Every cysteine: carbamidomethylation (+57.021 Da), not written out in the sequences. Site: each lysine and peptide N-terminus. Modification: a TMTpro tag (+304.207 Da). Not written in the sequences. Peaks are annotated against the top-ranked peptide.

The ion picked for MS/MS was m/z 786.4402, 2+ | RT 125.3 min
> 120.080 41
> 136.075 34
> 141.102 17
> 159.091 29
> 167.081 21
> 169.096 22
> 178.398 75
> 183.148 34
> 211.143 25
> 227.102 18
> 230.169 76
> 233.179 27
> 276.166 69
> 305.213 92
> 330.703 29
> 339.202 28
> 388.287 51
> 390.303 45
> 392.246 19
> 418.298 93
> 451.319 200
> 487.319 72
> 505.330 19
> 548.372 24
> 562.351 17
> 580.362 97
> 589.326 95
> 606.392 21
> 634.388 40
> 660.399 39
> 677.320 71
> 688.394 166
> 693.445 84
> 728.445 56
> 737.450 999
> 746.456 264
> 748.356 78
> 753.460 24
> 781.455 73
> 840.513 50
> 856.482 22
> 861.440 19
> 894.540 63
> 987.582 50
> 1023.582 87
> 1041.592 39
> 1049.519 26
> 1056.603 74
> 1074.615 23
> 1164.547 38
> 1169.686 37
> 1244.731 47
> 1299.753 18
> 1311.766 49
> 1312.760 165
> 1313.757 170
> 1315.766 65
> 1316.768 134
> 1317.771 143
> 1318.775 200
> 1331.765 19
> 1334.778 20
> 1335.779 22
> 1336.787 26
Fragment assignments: y_1 +K (451.32), y_2 +E (580.36), y_3 +L (693.45), y_4 +F (840.51), y_5 +F (987.58), b_1 +I (418.30), y_2-H2O (562.35), y_6-H3PO4 (1056.60), b_2-H3PO4 (487.32), b_3-H3PO4 (634.39), b_4-H3PO4 (781.46), b_5-H3PO4 (894.54), b_6-H3PO4 (1023.58), a_1 (390.30), precursor-H3PO4²⁺ (737.45), F immonium (120.08), intact tag (305.21)
Shortlist:
- IS(ph)FFLEK (99%)
Modified residues: phosphorylation on S2
Molecular formula: C60[13C]14H117N10[15N]4O20P
Monoisotopic mass: 1570.8657 Da
Precursor error: +0.1 ppm
Matched intensity: 45%
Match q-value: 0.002
Protein: Sororin (CDCA5, Q96FF9)
Protein positions: 82-88
Species: Homo sapiens
Measured neutral mass: 1570.866 Da

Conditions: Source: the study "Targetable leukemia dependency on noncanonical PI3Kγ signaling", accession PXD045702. Organism of origin: Homo sapiens. Urea lysis, reduction/alkylation, LysC/trypsin digestion, TMTpro-18plex labelling, Fe-NTA phosphopeptide enrichment (mini-phos), StageTip desalting; nanoLC on Accucore C18 column, Orbitrap Fusion Lumos with FAIMSpro, high-resolution MS2. The enzyme used for digestion was trypsin. Instrument used: Orbitrap Fusion Lumos. Fragmentation used: HCD.